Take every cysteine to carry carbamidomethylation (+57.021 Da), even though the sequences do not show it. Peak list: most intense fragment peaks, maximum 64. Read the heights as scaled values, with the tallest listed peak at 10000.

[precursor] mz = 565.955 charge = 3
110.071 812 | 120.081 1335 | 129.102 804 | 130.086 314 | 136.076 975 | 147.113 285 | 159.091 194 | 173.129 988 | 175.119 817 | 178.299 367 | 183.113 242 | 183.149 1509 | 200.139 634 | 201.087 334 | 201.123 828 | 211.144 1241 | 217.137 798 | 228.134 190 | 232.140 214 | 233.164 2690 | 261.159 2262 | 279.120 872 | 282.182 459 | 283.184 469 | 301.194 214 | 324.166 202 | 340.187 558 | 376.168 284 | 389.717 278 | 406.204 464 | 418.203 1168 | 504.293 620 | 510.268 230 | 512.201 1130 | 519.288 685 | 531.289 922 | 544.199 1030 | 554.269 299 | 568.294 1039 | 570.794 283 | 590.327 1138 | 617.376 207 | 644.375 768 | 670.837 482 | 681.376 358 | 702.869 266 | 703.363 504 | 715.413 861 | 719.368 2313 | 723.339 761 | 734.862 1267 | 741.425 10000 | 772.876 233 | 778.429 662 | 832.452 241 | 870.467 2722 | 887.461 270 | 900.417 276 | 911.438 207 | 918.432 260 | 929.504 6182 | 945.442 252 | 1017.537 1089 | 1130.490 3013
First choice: QVQAEVPGSPIFVM[Oxidation]R and a sodium ion in place of a proton (+21.982 Da), position not fixed by the fragments (40%)
Annotated peaks:
- 120.081: immonium F
- 175.119: y1
- 200.139: a2
- 228.134: b2
- 389.717: y6++
- 504.293: y4-CH4SO
- 510.268: y9++
- 568.294: y4
- 617.376: y5-CH4SO
- 670.837: y12++
- 681.376: y5
- 702.869: y13-CH4SO++
- 734.862: y13++
- 778.429: y6
- 900.417: b9-H2O
- 918.432: b9

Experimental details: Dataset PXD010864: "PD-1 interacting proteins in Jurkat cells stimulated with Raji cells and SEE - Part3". The sample analysed here came from Homo sapiens. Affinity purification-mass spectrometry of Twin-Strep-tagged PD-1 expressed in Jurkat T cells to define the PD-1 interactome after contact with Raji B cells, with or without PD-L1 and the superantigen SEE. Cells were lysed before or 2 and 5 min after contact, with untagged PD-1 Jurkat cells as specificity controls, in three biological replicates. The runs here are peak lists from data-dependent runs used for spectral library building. Protease for the digest: trypsin. These spectra were measured on Orbitrap Fusion Lumos. Fragment peaks have been charge-reduced to 1+ wherever their charge could be determined.